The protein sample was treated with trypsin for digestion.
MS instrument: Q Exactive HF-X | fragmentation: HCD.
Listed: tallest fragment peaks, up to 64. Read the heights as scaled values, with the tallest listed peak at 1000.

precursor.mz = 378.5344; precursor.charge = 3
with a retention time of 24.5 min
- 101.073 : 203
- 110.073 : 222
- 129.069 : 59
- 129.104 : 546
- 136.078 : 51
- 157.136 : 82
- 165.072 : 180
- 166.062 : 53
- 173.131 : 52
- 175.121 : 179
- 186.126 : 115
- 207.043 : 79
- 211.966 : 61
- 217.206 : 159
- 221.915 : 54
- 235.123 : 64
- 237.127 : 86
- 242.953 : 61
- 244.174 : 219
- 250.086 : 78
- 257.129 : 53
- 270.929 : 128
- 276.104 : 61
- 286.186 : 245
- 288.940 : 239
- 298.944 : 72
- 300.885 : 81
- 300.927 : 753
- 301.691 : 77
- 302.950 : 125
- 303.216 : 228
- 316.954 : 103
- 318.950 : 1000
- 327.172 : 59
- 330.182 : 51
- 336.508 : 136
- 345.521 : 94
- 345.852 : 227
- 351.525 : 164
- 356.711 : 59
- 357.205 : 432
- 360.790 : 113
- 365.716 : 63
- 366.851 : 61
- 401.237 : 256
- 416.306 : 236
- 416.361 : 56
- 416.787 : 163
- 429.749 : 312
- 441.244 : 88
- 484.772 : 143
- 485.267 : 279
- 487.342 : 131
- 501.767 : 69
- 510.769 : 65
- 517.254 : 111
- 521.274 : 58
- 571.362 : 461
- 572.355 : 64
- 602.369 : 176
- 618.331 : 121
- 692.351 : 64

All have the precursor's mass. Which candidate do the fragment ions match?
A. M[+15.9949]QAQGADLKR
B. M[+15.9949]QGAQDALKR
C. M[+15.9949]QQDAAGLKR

Choice B (M[+15.9949]QGAQDALKR). A count of matched b and y ions gives 6 for A, 10 for B and 6 for C.

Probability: 99%
Annotation: 357.21 = y6-17^2+ | 429.75 = y8^2+ | 485.27 = y9-17^2+ | 401.24 = y7^2+ | 416.31 = y3 | 303.22 = y2 | 244.17 = y4^2+ | 101.07 = Q immonium | 175.12 = y1 | 602.37 = y5 | 484.77 = y9-18^2+ | 487.34 = y4 | 301.69 = y5^2+ | 365.72 = y6^2+ | 276.10 = b2 | 356.71 = y6-18^2+ | 257.13 = internal-QGA